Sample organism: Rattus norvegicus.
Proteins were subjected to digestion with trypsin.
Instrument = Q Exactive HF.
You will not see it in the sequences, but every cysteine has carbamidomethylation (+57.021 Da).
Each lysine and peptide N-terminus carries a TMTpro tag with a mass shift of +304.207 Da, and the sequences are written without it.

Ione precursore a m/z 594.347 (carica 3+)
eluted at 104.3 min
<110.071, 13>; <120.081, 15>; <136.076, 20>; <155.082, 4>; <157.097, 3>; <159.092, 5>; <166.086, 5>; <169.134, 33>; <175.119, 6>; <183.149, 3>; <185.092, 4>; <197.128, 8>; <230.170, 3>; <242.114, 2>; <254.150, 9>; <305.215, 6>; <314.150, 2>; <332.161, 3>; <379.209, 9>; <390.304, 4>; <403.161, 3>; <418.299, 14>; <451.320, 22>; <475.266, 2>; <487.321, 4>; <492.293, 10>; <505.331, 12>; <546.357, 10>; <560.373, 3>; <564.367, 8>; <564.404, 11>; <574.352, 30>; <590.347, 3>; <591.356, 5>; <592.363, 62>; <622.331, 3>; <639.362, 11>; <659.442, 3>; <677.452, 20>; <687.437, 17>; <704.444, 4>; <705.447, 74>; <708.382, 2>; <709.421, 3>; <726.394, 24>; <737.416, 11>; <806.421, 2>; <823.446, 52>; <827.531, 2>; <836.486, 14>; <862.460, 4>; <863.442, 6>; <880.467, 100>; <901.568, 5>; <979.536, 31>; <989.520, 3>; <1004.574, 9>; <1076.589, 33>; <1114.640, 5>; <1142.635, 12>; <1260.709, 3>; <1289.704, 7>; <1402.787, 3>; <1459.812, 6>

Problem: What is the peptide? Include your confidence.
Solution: LSSLPVGPSFLGFR (confidence 0.99)

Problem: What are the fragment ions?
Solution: {"y1": 175.119, "y3": 379.209, "y4": 492.293, "y5": 639.362, "y6": 726.394, "y7": 823.446, "y8": 880.467, "y9": 979.536, "y10": 1076.589, "b1": 418.299, "b2": 505.331, "b3": 592.363, "b4": 705.447, "b6": 901.568, "y4-NH3": 475.266, "y5-NH3": 622.331, "y6-H2O": 708.382, "y7-NH3": 806.421, "y8-H2O": 862.460, "y8-NH3": 863.442, "b2-H2O": 487.321, "b3-H2O": 574.352, "b4-H2O": 687.437, "a1": 390.304, "a3": 564.367, "a4": 677.452, "int(GP)": 155.082, "int(VG)": 157.097, "int(PV-CO)": 169.134, "int(PS)": 185.092, "int(PV)": 197.128, "int(GPS)": 242.114, "int(PVG)": 254.150, "int(PSF-H2O)": 314.150, "int(PSF)": 332.161, "imm. F": 120.081, "tag ion": 305.215}

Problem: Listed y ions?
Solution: y1, y3, y4, y5, y6, y7, y8, y9 and y10.